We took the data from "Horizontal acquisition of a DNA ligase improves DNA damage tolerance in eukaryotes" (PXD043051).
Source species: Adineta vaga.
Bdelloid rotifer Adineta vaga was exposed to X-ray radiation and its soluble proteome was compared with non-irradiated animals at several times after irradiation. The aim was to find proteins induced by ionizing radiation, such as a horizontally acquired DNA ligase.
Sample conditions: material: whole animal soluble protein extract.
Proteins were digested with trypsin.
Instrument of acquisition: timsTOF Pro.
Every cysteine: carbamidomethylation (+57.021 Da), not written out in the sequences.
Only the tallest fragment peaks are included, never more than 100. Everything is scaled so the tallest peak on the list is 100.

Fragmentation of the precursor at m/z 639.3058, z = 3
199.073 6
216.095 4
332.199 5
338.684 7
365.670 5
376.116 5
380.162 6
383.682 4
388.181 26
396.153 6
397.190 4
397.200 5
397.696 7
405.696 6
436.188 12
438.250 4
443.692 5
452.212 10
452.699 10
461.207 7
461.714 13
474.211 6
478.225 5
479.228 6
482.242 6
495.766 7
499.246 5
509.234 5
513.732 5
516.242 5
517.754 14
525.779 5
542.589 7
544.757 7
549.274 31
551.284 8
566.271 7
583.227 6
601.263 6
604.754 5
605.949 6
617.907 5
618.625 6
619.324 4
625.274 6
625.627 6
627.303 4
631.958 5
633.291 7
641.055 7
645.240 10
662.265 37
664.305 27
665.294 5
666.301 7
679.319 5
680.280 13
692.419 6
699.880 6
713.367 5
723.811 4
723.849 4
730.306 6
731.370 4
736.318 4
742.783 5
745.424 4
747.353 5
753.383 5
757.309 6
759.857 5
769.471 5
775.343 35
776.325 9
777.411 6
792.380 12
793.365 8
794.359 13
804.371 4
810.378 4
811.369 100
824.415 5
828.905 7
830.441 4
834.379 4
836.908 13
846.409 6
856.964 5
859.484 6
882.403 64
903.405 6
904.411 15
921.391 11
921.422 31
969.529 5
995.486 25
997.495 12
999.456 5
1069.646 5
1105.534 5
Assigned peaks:
216.095: a2
332.199: int. LAF
388.181: b7-H2O^2
397.190: b7^2
436.188: y3
452.212: b8-H2O^2
452.699: b8-NH3^2
461.207: b8^2
509.234: b9-NH3^2
517.754: b9^2
544.757: b10-NH3^2
549.274: y4
633.291: precursor-H2O^3
662.265: b6-H2O
664.305: y5
680.280: b6
775.343: b7-H2O
776.325: b7-NH3
792.380: y13-H2O^2
793.365: b7
811.369: y6
836.908: y14^2
882.403: y7
903.405: b8-H2O
921.422: b8
995.486: y8
1105.534: b10
Sequences that fit:
* ENANHNLQLAFDICEK: firm, 99%
Chemical formula: C81H126N24O28S
Monoisotopic mass: 1914.8894 Da
Precursor mass error: +3.2 ppm
Share of listed intensity explained: 55%
Bond coverage: 9 of 15
Measured neutral mass: 1914.896 Da
Stretches of unproven order: E1-N2, A3-N6, C14-K16